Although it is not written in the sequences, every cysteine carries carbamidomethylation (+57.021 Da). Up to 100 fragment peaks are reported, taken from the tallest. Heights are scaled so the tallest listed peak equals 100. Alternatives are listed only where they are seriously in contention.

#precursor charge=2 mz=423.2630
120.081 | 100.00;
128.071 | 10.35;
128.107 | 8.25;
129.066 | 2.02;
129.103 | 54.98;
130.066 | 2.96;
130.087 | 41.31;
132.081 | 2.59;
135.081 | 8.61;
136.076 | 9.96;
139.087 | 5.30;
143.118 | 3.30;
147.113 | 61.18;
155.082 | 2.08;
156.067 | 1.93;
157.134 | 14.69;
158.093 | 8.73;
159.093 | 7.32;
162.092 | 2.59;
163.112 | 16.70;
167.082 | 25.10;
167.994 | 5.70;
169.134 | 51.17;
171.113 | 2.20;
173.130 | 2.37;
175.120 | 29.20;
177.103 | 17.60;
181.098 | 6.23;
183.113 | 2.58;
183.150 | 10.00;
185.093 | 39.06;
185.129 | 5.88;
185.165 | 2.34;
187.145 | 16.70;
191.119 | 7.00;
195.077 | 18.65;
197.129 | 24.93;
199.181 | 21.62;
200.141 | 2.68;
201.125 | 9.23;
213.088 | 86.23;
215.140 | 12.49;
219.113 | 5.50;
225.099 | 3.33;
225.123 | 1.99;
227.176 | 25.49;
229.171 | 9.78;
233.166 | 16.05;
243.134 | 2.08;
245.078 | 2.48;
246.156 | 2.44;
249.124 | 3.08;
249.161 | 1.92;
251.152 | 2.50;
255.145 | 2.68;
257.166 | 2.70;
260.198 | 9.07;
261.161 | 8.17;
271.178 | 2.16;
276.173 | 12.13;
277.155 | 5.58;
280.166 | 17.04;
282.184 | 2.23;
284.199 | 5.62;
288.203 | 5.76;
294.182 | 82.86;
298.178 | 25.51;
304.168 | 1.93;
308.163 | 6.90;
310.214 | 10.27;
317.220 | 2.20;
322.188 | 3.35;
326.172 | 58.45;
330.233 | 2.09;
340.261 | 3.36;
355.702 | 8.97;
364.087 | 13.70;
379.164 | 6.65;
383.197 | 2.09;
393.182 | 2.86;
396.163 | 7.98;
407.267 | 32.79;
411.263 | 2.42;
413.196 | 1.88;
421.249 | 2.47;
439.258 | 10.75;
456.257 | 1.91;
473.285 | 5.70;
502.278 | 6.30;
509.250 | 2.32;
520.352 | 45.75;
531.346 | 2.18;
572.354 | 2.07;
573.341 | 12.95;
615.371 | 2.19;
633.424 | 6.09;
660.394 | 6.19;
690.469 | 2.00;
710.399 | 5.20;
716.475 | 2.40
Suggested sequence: [+26.0157]-EGIILFK (favoured, 80%)
Observed mass: 844.511 Da
Ion assignments: 120.08 = F immonium | 213.09 = b_2 | 294.18 = y_2 | 147.11 = y_1 | 326.17 = b_3 | 129.10 = y_1-H2O | 520.35 = y_4 | 130.09 = y_1-NH3 | 185.09 = a_2 | 407.27 = y_3 | 298.18 = a_3 | 227.18 = int. II | 199.18 = int. II-CO | 195.08 = b_2-H2O | 233.17 = int. LF-CO | 276.17 = y_2-H2O | 439.26 = b_4 | 128.07 = a_1 | 261.16 = int. LF | 308.16 = b_3-H2O | 284.20 = int. GII | 277.16 = y_2-NH3 | 340.26 = int. IIL | 143.12 = int. GI-CO | 421.25 = b_4-H2O | 411.26 = a_4 | 317.22 = y_5++ | 171.11 = int. GI | 156.07 = b_1

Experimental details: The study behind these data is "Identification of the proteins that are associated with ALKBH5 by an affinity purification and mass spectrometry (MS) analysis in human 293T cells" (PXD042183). Sampled organism(s): Homo sapiens. Sample details: strain: HEK293T; material: nuclear extract; genotype: overexpression of HA-tagged ALKBH5; treatment: anti-HA affinity purification (bait HA-ALKBH5); medium: DMEM with 10% fetal bovine serum; extract: anti-HA immunoprecipitate, in-gel. Enzymatic digestion was performed using trypsin. Acquired on Q Exactive with HCD.